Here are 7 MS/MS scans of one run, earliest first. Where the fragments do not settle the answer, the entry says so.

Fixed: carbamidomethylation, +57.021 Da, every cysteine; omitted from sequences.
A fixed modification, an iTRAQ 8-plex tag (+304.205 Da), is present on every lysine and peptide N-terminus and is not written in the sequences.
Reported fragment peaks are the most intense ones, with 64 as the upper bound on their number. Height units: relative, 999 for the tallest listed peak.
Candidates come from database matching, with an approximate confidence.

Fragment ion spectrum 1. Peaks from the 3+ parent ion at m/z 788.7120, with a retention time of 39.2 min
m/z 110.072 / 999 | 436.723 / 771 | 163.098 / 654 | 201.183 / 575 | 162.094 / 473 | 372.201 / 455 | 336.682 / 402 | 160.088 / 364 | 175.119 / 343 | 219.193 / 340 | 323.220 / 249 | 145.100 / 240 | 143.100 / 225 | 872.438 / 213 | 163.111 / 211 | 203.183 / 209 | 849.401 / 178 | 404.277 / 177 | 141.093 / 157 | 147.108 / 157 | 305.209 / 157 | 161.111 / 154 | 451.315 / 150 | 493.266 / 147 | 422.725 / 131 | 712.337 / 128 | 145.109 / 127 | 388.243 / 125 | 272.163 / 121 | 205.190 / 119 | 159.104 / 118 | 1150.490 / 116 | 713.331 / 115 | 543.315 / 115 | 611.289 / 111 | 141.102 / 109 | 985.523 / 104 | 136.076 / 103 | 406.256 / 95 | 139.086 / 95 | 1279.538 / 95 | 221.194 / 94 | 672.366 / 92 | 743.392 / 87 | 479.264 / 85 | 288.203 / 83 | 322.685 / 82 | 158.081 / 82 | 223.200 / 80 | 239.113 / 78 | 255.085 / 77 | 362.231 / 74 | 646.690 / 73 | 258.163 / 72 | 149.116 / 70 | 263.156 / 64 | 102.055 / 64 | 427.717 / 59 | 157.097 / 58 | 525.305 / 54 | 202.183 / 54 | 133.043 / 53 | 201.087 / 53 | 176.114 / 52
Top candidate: THEAEIVEGEN[Deamidated]HTYCIR isolated at M+1
Probability correct: 0.90
Elemental formula: C93[13C]7H155N28[15N]O35S
Peak labels:
m/z 110.072 / 999 imm H | 436.723 / 771 b5^2 | 163.098 / 654 ? | 201.183 / 575 ? | 162.094 / 473 ? | 372.201 / 455 b4^2 | 336.682 / 402 b3^2 | 160.088 / 364 ? | 175.119 / 343 y1 | 219.193 / 340 ? | 323.220 / 249 ? | 145.100 / 240 ? | 143.100 / 225 ? | 872.438 / 213 b5 | 163.111 / 211 ? | 203.183 / 209 ? | 849.401 / 178 y6 | 404.277 / 177 ? | 141.093 / 157 ? | 147.108 / 157 ? | 305.209 / 157 intact tag | 161.111 / 154 ? | 451.315 / 150 ? | 493.266 / 147 b6^2 | 422.725 / 131 ? | 712.337 / 128 y5 | 145.109 / 127 ? | 388.243 / 125 ? | 272.163 / 121 b2^2 | 205.190 / 119 ? | 159.104 / 118 ? | 1150.490 / 116 y9 | 713.331 / 115 ? | 543.315 / 115 b2 | 611.289 / 111 y4 | 141.102 / 109 ? | 985.523 / 104 b6 | 136.076 / 103 imm Y | 406.256 / 95 b1 | 139.086 / 95 ? | 1279.538 / 95 y10 | 221.194 / 94 ? | 672.366 / 92 b3 | 743.392 / 87 b4 | 479.264 / 85 ? | 288.203 / 83 y2 | 322.685 / 82 ? | 158.081 / 82 ? | 223.200 / 80 ? | 239.113 / 78 int. HT | 255.085 / 77 ? | 362.231 / 74 ? | 646.690 / 73 ? | 258.163 / 72 ? | 149.116 / 70 ? | 263.156 / 64 b2-18^2 | 102.055 / 64 imm E | 427.717 / 59 b5-18^2 | 157.097 / 58 ? | 525.305 / 54 b2-18 | 202.183 / 54 ? | 133.043 / 53 imm C(cam) | 201.087 / 53 int. EA | 176.114 / 52 ?

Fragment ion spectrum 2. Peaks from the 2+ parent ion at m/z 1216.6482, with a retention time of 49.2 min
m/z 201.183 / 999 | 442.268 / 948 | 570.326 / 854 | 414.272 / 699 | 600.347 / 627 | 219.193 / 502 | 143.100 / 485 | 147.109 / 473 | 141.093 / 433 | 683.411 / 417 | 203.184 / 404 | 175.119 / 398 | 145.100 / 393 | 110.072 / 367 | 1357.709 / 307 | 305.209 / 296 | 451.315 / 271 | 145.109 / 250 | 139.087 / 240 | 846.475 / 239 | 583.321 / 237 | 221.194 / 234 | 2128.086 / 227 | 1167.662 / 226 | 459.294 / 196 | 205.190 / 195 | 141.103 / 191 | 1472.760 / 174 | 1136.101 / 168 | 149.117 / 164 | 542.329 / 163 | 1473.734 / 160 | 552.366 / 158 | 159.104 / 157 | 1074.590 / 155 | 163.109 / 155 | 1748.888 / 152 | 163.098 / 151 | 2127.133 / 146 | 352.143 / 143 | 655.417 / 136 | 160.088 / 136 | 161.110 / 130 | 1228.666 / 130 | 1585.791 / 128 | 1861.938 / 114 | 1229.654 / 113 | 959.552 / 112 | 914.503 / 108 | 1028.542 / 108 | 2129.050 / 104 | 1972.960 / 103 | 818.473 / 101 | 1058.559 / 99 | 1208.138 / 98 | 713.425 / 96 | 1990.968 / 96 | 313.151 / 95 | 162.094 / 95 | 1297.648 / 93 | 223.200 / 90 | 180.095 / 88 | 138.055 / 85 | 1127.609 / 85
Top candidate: HQLYIDETVNSNIPTNLR isolated at M+1
Probability correct: 0.99
Elemental formula: C99[13C]7H171N30[15N]O34
Peak labels:
m/z 201.183 / 999 ? | 442.268 / 948 b1 | 570.326 / 854 b2 | 414.272 / 699 a1 | 600.347 / 627 y5 | 219.193 / 502 ? | 143.100 / 485 ? | 147.109 / 473 ? | 141.093 / 433 ? | 683.411 / 417 b3 | 203.184 / 404 ? | 175.119 / 398 y1 | 145.100 / 393 ? | 110.072 / 367 imm H | 1357.709 / 307 y12 | 305.209 / 296 intact tag | 451.315 / 271 ? | 145.109 / 250 ? | 139.087 / 240 ? | 846.475 / 239 b4 | 583.321 / 237 y5-17 | 221.194 / 234 ? | 2128.086 / 227 ? | 1167.662 / 226 ? | 459.294 / 196 ? | 205.190 / 195 ? | 141.103 / 191 ? | 1472.760 / 174 y13 | 1136.101 / 168 ? | 149.117 / 164 ? | 542.329 / 163 a2 | 1473.734 / 160 ? | 552.366 / 158 ? | 159.104 / 157 ? | 1074.590 / 155 b6 | 163.109 / 155 ? | 1748.888 / 152 y15 | 163.098 / 151 ? | 2127.133 / 146 ? | 352.143 / 143 ? | 655.417 / 136 a3 | 160.088 / 136 ? | 161.110 / 130 ? | 1228.666 / 130 y11 | 1585.791 / 128 y14 | 1861.938 / 114 y16 | 1229.654 / 113 ? | 959.552 / 112 b5 | 914.503 / 108 y8 | 1028.542 / 108 y9 | 2129.050 / 104 ? | 1972.960 / 103 y17-17 | 818.473 / 101 ? | 1058.559 / 99 ? | 1208.138 / 98 ? | 713.425 / 96 y6 | 1990.968 / 96 ? | 313.151 / 95 int. PTN | 162.094 / 95 ? | 1297.648 / 93 ? | 223.200 / 90 ? | 180.095 / 88 ? | 138.055 / 85 ? | 1127.609 / 85 y10

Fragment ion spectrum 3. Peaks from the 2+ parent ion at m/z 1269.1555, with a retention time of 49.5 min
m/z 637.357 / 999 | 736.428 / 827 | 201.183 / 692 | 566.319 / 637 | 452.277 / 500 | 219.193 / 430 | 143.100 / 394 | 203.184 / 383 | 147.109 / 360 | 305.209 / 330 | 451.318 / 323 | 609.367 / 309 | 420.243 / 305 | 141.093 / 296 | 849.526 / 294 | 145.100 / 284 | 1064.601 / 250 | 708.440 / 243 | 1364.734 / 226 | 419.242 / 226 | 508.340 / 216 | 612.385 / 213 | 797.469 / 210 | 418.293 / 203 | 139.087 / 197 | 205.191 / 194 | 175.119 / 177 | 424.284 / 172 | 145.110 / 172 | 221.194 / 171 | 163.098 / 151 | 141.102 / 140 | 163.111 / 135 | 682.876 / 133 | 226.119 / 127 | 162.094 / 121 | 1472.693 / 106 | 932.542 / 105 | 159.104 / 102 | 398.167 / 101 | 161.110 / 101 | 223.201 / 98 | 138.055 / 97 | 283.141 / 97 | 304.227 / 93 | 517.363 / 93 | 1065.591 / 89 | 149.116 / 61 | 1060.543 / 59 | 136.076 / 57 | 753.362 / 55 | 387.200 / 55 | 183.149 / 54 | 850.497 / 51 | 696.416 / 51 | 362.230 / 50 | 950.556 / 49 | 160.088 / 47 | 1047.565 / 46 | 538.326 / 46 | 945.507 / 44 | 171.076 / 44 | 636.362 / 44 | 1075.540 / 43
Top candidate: FNAVLTNPQGDYDTSTGK isolated at M+1
Probability correct: 0.98
Elemental formula: C97[13C]14H174N28[15N]2O37
Peak labels:
m/z 637.357 / 999 b3 | 736.428 / 827 b4 | 201.183 / 692 ? | 566.319 / 637 b2 | 452.277 / 500 b1 | 219.193 / 430 ? | 143.100 / 394 ? | 203.184 / 383 ? | 147.109 / 360 ? | 305.209 / 330 intact tag | 451.318 / 323 y1 | 609.367 / 309 a3 | 420.243 / 305 ? | 141.093 / 296 ? | 849.526 / 294 b5 | 145.100 / 284 ? | 1064.601 / 250 b7 | 708.440 / 243 ? | 1364.734 / 226 ? | 419.242 / 226 ? | 508.340 / 216 y2 | 612.385 / 213 ? | 797.469 / 210 y5 | 418.293 / 203 ? | 139.087 / 197 ? | 205.191 / 194 ? | 175.119 / 177 ? | 424.284 / 172 a1 | 145.110 / 172 ? | 221.194 / 171 ? | 163.098 / 151 ? | 141.102 / 140 ? | 163.111 / 135 ? | 682.876 / 133 ? | 226.119 / 127 int. PQ | 162.094 / 121 ? | 1472.693 / 106 y11 | 932.542 / 105 b6-18 | 159.104 / 102 ? | 398.167 / 101 int. PQGD | 161.110 / 101 ? | 223.201 / 98 ? | 138.055 / 97 ? | 283.141 / 97 int. PQG | 304.227 / 93 ? | 517.363 / 93 ? | 1065.591 / 89 ? | 149.116 / 61 ? | 1060.543 / 59 ? | 136.076 / 57 imm Y | 753.362 / 55 ? | 387.200 / 55 ? | 183.149 / 54 ? | 850.497 / 51 ? | 696.416 / 51 y4 | 362.230 / 50 ? | 950.556 / 49 b6 | 160.088 / 47 ? | 1047.565 / 46 b7-17 | 538.326 / 46 a2 | 945.507 / 44 ? | 171.076 / 44 ? | 636.362 / 44 ? | 1075.540 / 43 y7

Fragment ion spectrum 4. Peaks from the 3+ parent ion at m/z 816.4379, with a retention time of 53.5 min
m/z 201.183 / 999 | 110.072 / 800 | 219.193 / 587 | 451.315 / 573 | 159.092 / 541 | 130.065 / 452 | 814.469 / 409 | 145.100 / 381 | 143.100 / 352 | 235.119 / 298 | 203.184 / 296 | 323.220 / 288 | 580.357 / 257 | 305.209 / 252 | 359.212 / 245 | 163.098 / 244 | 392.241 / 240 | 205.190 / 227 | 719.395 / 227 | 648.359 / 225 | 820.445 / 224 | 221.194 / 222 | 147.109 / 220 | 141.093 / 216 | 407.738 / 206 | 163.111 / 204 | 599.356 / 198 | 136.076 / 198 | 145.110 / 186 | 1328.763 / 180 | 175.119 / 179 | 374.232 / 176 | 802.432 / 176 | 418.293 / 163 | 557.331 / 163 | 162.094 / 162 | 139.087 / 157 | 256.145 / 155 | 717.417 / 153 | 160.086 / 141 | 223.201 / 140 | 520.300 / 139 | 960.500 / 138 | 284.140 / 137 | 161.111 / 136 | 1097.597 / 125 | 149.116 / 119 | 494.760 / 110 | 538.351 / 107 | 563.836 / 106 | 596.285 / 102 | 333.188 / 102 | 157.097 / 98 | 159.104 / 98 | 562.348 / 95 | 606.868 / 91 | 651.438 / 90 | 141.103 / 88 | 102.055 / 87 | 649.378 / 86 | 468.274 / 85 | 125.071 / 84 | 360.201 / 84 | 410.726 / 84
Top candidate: SGAQATWTELPWPHEK isolated at M+1
Probability correct: 0.99
Elemental formula: C98[13C]14H168N28[15N]2O31
Peak labels:
m/z 201.183 / 999 ? | 110.072 / 800 imm H | 219.193 / 587 ? | 451.315 / 573 y1 | 159.092 / 541 imm W | 130.065 / 452 ? | 814.469 / 409 y4 | 145.100 / 381 ? | 143.100 / 352 ? | 235.119 / 298 ? | 203.184 / 296 ? | 323.220 / 288 ? | 580.357 / 257 y2 | 305.209 / 252 intact tag | 359.212 / 245 y3^2 | 163.098 / 244 ? | 392.241 / 240 b1 | 205.190 / 227 ? | 719.395 / 227 b5 | 648.359 / 225 b4 | 820.445 / 224 b6 | 221.194 / 222 ? | 147.109 / 220 ? | 141.093 / 216 ? | 407.738 / 206 y4^2 | 163.111 / 204 ? | 599.356 / 198 ? | 136.076 / 198 ? | 145.110 / 186 ? | 1328.763 / 180 ? | 175.119 / 179 ? | 374.232 / 176 ? | 802.432 / 176 b6-18 | 418.293 / 163 ? | 557.331 / 163 ? | 162.094 / 162 ? | 139.087 / 157 ? | 256.145 / 155 ? | 717.417 / 153 y3 | 160.086 / 141 ? | 223.201 / 140 ? | 520.300 / 139 b3 | 960.500 / 138 ? | 284.140 / 137 ? | 161.111 / 136 ? | 1097.597 / 125 y6 | 149.116 / 119 ? | 494.760 / 110 ? | 538.351 / 107 ? | 563.836 / 106 ? | 596.285 / 102 ? | 333.188 / 102 ? | 157.097 / 98 ? | 159.104 / 98 ? | 562.348 / 95 y2-18 | 606.868 / 91 ? | 651.438 / 90 ? | 141.103 / 88 ? | 102.055 / 87 imm E | 649.378 / 86 ? | 468.274 / 85 ? | 125.071 / 84 ? | 360.201 / 84 ? | 410.726 / 84 ?

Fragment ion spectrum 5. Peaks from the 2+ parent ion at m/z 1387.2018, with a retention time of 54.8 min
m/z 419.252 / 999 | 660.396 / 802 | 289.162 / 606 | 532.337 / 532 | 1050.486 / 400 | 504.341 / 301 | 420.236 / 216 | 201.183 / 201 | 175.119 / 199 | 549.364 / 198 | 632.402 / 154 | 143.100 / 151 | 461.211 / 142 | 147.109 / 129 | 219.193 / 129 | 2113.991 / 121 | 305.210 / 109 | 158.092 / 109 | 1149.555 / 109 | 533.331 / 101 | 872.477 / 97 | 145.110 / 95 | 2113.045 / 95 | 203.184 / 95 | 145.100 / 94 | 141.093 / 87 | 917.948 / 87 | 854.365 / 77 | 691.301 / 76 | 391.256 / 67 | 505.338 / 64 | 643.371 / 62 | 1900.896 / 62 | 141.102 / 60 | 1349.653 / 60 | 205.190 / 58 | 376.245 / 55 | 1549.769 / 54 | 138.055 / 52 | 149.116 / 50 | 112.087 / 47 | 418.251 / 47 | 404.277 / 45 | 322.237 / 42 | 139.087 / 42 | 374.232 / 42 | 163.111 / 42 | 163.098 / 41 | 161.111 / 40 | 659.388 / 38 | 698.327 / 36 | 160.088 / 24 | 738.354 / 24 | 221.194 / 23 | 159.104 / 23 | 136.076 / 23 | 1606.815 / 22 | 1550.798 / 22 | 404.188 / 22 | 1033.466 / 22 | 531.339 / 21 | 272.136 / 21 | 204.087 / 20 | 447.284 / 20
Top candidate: NLQPDTSYTVTVVPVYTEGDGGR isolated at M+1
Probability correct: 0.99
Elemental formula: C114[13C]7H190N31[15N]O42
Peak labels:
m/z 419.252 / 999 b1 | 660.396 / 802 b3 | 289.162 / 606 y3 | 532.337 / 532 b2 | 1050.486 / 400 y10 | 504.341 / 301 a2 | 420.236 / 216 ? | 201.183 / 201 ? | 175.119 / 199 y1 | 549.364 / 198 ? | 632.402 / 154 a3 | 143.100 / 151 ? | 461.211 / 142 y5 | 147.109 / 129 ? | 219.193 / 129 ? | 2113.991 / 121 ? | 305.210 / 109 intact tag | 158.092 / 109 y1-17 | 1149.555 / 109 y11 | 533.331 / 101 ? | 872.477 / 97 b5 | 145.110 / 95 ? | 2113.045 / 95 ? | 203.184 / 95 ? | 145.100 / 94 ? | 141.093 / 87 ? | 917.948 / 87 ? | 854.365 / 77 y8 | 691.301 / 76 y7 | 391.256 / 67 a1 | 505.338 / 64 ? | 643.371 / 62 b3-17 | 1900.896 / 62 ? | 141.102 / 60 ? | 1349.653 / 60 y13 | 205.190 / 58 ? | 376.245 / 55 ? | 1549.769 / 54 y15 | 138.055 / 52 ? | 149.116 / 50 ? | 112.087 / 47 imm R-17 | 418.251 / 47 ? | 404.277 / 45 ? | 322.237 / 42 ? | 139.087 / 42 ? | 374.232 / 42 ? | 163.111 / 42 ? | 163.098 / 41 ? | 161.111 / 40 ? | 659.388 / 38 ? | 698.327 / 36 ? | 160.088 / 24 ? | 738.354 / 24 ? | 221.194 / 23 ? | 159.104 / 23 ? | 136.076 / 23 imm Y | 1606.815 / 22 b12-17 | 1550.798 / 22 ? | 404.188 / 22 y4 | 1033.466 / 22 y10-17 | 531.339 / 21 ? | 272.136 / 21 y3-17 | 204.087 / 20 ? | 447.284 / 20 ?

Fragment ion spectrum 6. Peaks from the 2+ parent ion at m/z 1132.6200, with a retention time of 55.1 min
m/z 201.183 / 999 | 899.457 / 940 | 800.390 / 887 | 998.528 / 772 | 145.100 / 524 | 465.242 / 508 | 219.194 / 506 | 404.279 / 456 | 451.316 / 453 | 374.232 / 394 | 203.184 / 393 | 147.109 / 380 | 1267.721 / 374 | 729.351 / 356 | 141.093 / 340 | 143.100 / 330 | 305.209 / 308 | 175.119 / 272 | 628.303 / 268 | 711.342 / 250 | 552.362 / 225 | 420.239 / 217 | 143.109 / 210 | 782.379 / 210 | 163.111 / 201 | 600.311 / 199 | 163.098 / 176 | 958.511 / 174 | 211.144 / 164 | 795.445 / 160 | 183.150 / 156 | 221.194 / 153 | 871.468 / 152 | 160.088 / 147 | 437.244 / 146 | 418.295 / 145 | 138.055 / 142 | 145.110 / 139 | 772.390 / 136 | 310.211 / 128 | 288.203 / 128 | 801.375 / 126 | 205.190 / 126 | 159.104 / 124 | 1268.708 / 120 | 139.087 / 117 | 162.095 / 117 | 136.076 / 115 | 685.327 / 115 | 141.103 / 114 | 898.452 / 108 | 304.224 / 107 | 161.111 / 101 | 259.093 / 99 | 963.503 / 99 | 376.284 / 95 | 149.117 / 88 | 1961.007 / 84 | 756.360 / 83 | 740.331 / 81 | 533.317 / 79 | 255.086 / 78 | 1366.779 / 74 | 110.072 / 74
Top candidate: VVGSSGTQEASVLVTIQQ[Deamidated]R
Probability correct: 0.20
Other possibilities: VVGSSGTQEASVLVTIQ[Deamidated]QR (prob. 0.15); VVGSSGTQ[Deamidated]EASVLVTIQQR (prob. 0.10); none of these (prob. 0.55)
Peak labels, taking the likeliest candidate:
m/z 201.183 / 999 ? | 899.457 / 940 ? | 800.390 / 887 ? | 998.528 / 772 ? | 145.100 / 524 ? | 465.242 / 508 ? | 219.194 / 506 ? | 404.279 / 456 b1 | 451.316 / 453 ? | 374.232 / 394 ? | 203.184 / 393 ? | 147.109 / 380 ? | 1267.721 / 374 ? | 729.351 / 356 ? | 141.093 / 340 ? | 143.100 / 330 ? | 305.209 / 308 ? | 175.119 / 272 y1 | 628.303 / 268 ? | 711.342 / 250 ? | 552.362 / 225 ? | 420.239 / 217 ? | 143.109 / 210 ? | 782.379 / 210 ? | 163.111 / 201 ? | 600.311 / 199 ? | 163.098 / 176 ? | 958.511 / 174 ? | 211.144 / 164 ? | 795.445 / 160 ? | 183.150 / 156 ? | 221.194 / 153 ? | 871.468 / 152 ? | 160.088 / 147 ? | 437.244 / 146 ? | 418.295 / 145 ? | 138.055 / 142 ? | 145.110 / 139 ? | 772.390 / 136 ? | 310.211 / 128 ? | 288.203 / 128 ? | 801.375 / 126 ? | 205.190 / 126 ? | 159.104 / 124 ? | 1268.708 / 120 ? | 139.087 / 117 ? | 162.095 / 117 ? | 136.076 / 115 ? | 685.327 / 115 ? | 141.103 / 114 ? | 898.452 / 108 ? | 304.224 / 107 ? | 161.111 / 101 ? | 259.093 / 99 ? | 963.503 / 99 ? | 376.284 / 95 a1 | 149.117 / 88 ? | 1961.007 / 84 ? | 756.360 / 83 ? | 740.331 / 81 ? | 533.317 / 79 ? | 255.086 / 78 ? | 1366.779 / 74 ? | 110.072 / 74 ?

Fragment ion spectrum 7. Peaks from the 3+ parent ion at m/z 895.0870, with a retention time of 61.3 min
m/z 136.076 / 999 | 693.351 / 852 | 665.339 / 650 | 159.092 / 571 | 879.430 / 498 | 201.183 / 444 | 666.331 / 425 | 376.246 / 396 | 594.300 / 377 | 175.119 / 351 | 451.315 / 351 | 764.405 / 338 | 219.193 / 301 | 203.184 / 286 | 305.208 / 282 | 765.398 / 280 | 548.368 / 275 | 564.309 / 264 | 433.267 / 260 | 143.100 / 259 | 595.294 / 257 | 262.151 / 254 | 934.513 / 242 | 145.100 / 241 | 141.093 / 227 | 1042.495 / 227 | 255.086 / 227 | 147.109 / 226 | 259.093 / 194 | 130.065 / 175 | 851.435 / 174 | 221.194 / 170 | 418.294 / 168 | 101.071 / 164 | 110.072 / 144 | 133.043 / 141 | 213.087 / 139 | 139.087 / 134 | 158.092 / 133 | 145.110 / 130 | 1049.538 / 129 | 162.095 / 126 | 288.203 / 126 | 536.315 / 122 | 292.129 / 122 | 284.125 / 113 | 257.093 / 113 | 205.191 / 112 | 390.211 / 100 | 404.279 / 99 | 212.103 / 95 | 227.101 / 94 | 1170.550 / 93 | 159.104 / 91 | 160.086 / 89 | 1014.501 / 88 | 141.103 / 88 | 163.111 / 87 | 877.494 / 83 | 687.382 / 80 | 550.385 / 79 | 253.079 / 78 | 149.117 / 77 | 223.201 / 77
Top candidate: AGMEWYQTCSNN[Deamidated]GLVAGFQSR isolated at M+2
Probability correct: 0.90
Elemental formula: C108[13C]7H173N32[15N]O37S2
Peak labels:
m/z 136.076 / 999 imm Y | 693.351 / 852 b4 | 665.339 / 650 y6 | 159.092 / 571 imm W | 879.430 / 498 b5 | 201.183 / 444 ? | 666.331 / 425 ? | 376.246 / 396 b1 | 594.300 / 377 y5 | 175.119 / 351 y1 | 451.315 / 351 ? | 764.405 / 338 y7 | 219.193 / 301 ? | 203.184 / 286 ? | 305.208 / 282 ? | 765.398 / 280 ? | 548.368 / 275 ? | 564.309 / 264 b3 | 433.267 / 260 b2 | 143.100 / 259 ? | 595.294 / 257 ? | 262.151 / 254 y2 | 934.513 / 242 y9 | 145.100 / 241 ? | 141.093 / 227 ? | 1042.495 / 227 b6 | 255.086 / 227 ? | 147.109 / 226 ? | 259.093 / 194 ? | 130.065 / 175 ? | 851.435 / 174 a5 | 221.194 / 170 ? | 418.294 / 168 ? | 101.071 / 164 imm Q | 110.072 / 144 ? | 133.043 / 141 imm C(cam) | 213.087 / 139 ? | 139.087 / 134 ? | 158.092 / 133 y1-17 | 145.110 / 130 ? | 1049.538 / 129 y10 | 162.095 / 126 ? | 288.203 / 126 ? | 536.315 / 122 a3 | 292.129 / 122 int. YQ | 284.125 / 113 ? | 257.093 / 113 ? | 205.191 / 112 ? | 390.211 / 100 y3 | 404.279 / 99 ? | 212.103 / 95 ? | 227.101 / 94 ? | 1170.550 / 93 b7 | 159.104 / 91 ? | 160.086 / 89 ? | 1014.501 / 88 a6 | 141.103 / 88 ? | 163.111 / 87 ? | 877.494 / 83 y8 | 687.382 / 80 ? | 550.385 / 79 ? | 253.079 / 78 ? | 149.117 / 77 ? | 223.201 / 77 ?

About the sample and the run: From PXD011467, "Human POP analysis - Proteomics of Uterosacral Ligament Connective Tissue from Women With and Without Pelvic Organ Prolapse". The sample was taken from Homo sapiens. Sample details: material: uterosacral ligament connective tissue. Enzyme: trypsin. Mass spectrometer: Q Exactive.